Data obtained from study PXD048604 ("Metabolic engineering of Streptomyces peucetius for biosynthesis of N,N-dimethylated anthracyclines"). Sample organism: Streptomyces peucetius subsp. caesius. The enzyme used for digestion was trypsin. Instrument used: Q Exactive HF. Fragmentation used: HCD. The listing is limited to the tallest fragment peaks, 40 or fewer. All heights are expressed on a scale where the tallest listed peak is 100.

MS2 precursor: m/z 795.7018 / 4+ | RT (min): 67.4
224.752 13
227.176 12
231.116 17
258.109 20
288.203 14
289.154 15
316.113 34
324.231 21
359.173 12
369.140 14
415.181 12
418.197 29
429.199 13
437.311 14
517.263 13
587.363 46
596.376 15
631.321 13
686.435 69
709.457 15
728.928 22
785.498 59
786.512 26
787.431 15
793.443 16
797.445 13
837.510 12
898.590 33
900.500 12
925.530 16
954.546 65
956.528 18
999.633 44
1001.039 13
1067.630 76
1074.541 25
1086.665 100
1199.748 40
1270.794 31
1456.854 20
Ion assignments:
- y2 +IR, 288.203
- y4 +NK[Carbamidomethyl], 587.363
- y5 +V, 686.435
- y6 +V, 785.498
- y7 +L, 898.590
- y8 +T, 999.633
- y9 +S, 1086.665
- y10 +L, 1199.748
- y11 +A, 1270.794
- y13 +GE, 1456.854
- y13(2+), 728.928
- y14(2+) +E, 793.443
- y16(2+) +DV, 900.500
- b2 +VM, 231.116
- b3 +Q, 359.173
- b6 +SGK, 631.321
- b9 +PLL, 954.546
- b10 +I, 1067.630
- int LL, 227.176
- int GEA, 258.109
- int AED, 316.113
- int PLL, 324.231
- int AEDV, 415.181
- int IAED, 429.199
- int PLLI, 437.311
Best candidate: VMQSGKPLLIIAEDVEGEALSTLVVNK[Carbamidomethyl]IR (0.70) / something else (0.30)
Observed mass: 3178.778 Da